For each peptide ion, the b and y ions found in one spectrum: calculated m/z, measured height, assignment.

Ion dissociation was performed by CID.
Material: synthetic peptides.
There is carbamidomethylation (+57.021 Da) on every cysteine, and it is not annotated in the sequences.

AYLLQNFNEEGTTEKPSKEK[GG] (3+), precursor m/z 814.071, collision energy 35
235.108 <30> <b2>,
303.166 <30> <y4 2+>,
348.192 <180> <b3>,
390.198 <10> <y2>,
415.740 <10> <y6 2+>,
461.276 <70> <b4>,
530.785 <20> <y8 2+>,
581.309 <10> <y9 2+>,
589.334 <50> <b5>,
609.820 <50> <y10 2+>,
674.341 <50> <y11 2+>,
702.378 <80> <y5>,
703.377 <50> <b6>,
738.862 <60> <y12 2+>,
795.884 <250> <y13 2+>,
830.473 <10> <y6>,
850.446 <20> <b7>,
869.418 <340> <y14 2+>,
918.444 <40> <b16 2+>,
926.440 <1000> <y15 2+>,
990.469 <430> <y16 2+>,
1047.011 <420> <y17 2+>,
1090.529 <20> <b19 2+>,
1103.553 <110> <y18 2+>

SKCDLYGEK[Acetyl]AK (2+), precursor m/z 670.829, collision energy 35
216.134 <110> <b2>,
218.150 <20> <y2>,
376.165 <110> <b3>,
388.255 <120> <y3>,
491.192 <150> <b4>,
517.298 <70> <y4>,
563.266 <50> <y9 2+>,
574.320 <550> <y5>,
597.777 <10> <b10 2+>,
604.276 <190> <b5>,
627.313 <110> <y10 2+>,
737.383 <620> <y6>,
767.339 <240> <b6>,
824.361 <30> <b7>,
850.467 <340> <y7>,
953.403 <90> <b8>,
965.494 <460> <y8>,
1123.509 <70> <b9>,
1125.525 <1000> <y9>,
1194.546 <120> <b10>

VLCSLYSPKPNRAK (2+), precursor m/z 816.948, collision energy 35
373.190 <65> <b3>,
374.251 <65> <y3>,
460.222 <87> <b4>,
488.294 <43> <y4>,
524.778 <65> <b9 2+>,
530.799 <43> <y9 2+>,
573.307 <109> <b5>,
585.347 <848> <y5>,
587.341 <65> <y10 2+>,
630.857 <152> <y11 2+>,
708.377 <217> <b12 2+>,
710.872 <609> <y12 2+>,
713.442 <87> <y6>,
736.370 <109> <b6>,
743.895 <239> <b13 2+>,
767.414 <196> <y13 2+>,
810.494 <957> <y7>,
823.402 <87> <b7>,
897.526 <1000> <y8>,
1048.550 <65> <b9>,
1060.590 <783> <y9>,
1145.602 <43> <b10>,
1173.674 <130> <y10>,
1259.645 <43> <b11>,
1260.706 <196> <y11>,
1420.737 <65> <y12>